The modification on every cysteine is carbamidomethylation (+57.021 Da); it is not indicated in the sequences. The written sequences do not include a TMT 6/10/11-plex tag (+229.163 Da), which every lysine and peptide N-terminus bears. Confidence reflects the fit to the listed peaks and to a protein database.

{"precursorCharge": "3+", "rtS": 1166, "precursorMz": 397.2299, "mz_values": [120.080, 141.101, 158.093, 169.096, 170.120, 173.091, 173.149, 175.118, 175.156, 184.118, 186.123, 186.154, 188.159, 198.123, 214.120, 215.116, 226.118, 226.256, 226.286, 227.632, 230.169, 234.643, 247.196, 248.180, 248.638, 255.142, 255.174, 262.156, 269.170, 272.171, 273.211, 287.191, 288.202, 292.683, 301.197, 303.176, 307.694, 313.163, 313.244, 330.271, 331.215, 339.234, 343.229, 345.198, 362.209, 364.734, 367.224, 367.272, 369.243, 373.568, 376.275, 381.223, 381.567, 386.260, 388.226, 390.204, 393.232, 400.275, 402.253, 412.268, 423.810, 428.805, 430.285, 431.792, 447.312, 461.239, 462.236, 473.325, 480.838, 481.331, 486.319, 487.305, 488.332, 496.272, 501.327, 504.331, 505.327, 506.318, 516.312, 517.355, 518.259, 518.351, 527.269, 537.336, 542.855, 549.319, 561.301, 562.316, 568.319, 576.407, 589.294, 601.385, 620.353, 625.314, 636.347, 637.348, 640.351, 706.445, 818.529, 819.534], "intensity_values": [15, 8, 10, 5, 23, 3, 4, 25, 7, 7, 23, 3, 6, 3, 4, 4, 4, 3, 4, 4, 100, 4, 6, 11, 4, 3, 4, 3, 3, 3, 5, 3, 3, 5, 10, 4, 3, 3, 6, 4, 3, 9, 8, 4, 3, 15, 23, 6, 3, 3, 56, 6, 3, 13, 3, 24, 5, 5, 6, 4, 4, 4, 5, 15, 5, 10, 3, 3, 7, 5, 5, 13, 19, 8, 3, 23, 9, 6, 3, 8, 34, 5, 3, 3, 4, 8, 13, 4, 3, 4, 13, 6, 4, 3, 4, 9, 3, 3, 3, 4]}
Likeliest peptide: CAGAPQK
Probability: 95%
Modified residues: only the fixed ones; Elemental formula: C45[13C]8H90N12[15N]2O14S; Calculated mass: 1188.6691 Da; Share of listed intensity explained: 38%; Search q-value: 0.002; Source protein: Sulfide:quinone oxidoreductase, mitochondrial (SQOR, Q9Y6N5); Location: 201-207; Precursor neutral mass: 1188.668 Da
Labelled peaks: 226.118 [GAP internal], 230.169 [whole tag], 292.683 [y3-NH3++], 301.197 [y3++], 362.209 [a1], 376.275 [y1], 390.204 [b1], 461.239 [b2], 486.319 [y2-H2O], 487.305 [y2-NH3], 504.331 [y2], 518.259 [b3], 561.301 [a4], 589.294 [b4], 601.385 [y3]

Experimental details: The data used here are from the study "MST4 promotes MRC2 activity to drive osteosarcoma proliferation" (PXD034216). The material is from Homo sapiens. Sample conditions: strain: SaOS-2; material: osteosarcoma cells; tmt mix: MST4 overexpression and empty vector control, three replicates each. Protease used: trypsin. Instrument and fragmentation method: Orbitrap Fusion, HCD.